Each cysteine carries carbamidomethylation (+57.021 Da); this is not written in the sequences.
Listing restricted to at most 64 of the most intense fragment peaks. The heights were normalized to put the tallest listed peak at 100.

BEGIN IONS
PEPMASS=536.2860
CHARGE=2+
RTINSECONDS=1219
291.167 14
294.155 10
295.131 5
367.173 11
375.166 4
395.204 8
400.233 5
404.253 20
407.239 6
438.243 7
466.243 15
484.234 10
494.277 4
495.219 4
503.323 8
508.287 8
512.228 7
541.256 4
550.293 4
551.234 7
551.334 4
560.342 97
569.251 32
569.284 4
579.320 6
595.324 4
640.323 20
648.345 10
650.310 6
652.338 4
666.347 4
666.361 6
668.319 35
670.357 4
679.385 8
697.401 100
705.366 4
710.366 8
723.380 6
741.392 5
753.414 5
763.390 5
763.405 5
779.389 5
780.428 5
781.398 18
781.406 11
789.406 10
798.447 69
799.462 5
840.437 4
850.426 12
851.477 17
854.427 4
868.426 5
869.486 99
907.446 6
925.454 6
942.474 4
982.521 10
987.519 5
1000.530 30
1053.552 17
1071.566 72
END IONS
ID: AMATHGVLSGK [near certain]
Modifications: none | Molecular formula: C45H78N14O14S | Calculated mass: 1070.5543 Da | Explained intensity: 80% | Backbone bonds with an ion: 10 of 10 | From protein: ribose-phosphate diphosphokinase (D1631_02560, A0A3M7TBM9) | Position in protein: 245-255 | Organism: Chryseobacterium nematophagum | Order not shown by the fragments: none
Peak labels:
291.17: y3
404.25: y4
503.32: y5
560.34: y6
697.40: y7
798.45: y8
869.49: y9
1000.53: y10
375.17: b4
512.23: b5
569.25: b6
668.32: b7
781.41: b8
868.43: b9
925.45: b10
679.39: y7-H2O
780.43: y8-H2O
851.48: y9-H2O
982.52: y10-H2O
551.23: b6-H2O
650.31: b7-H2O
763.39: b8-H2O
850.43: b9-H2O
907.45: b10-H2O
484.23: a5
541.26: a6
640.32: a7
753.41: a8
840.44: a9
1071.57: prec
294.16: int HGV
367.17: int ATHG
395.20: int THGV
407.24: int HGVL

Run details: Sample organism: Chryseobacterium nematophagum. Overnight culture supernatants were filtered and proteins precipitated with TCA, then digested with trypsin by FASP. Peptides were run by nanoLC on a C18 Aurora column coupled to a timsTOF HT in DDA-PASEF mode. Conditions of this sample: material: culture supernatant (secreted proteins); time: overnight culture; extract: TCA precipitation. Protein cleavage by trypsin. Measurements were performed with timsTOF HT as the instrument.